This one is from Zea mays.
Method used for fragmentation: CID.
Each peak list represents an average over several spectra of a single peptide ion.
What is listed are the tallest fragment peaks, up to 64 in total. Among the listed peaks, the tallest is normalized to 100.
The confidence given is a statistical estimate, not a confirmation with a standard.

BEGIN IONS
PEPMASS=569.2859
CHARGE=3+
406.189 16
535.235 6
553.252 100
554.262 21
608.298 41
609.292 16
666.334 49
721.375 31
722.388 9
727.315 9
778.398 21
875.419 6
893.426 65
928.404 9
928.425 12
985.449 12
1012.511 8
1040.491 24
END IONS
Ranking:
#1 LHLEDLGDFLFSDGK [high, 99%]
Mods: none
Molecular formula: C78H116N18O25
Theoretical neutral mass: 1704.8359 Da
Explained intensity: 94%
Residues the ladder does not order: L1-D5, S12-K15
Annotated peaks: 553.252 [y5] | 893.426 [b8] | 666.334 [y6] | 608.298 [b5] | 721.375 [b6] | 1040.491 [b9] | 778.398 [b7] | 554.262 [y5 isotope] | 609.292 [b5 isotope] | 406.189 [y4] | 985.449 [y9] | 928.425 [y8] | 722.388 [b6 isotope] | 875.419 [b8-H2O] | 535.235 [y5-H2O]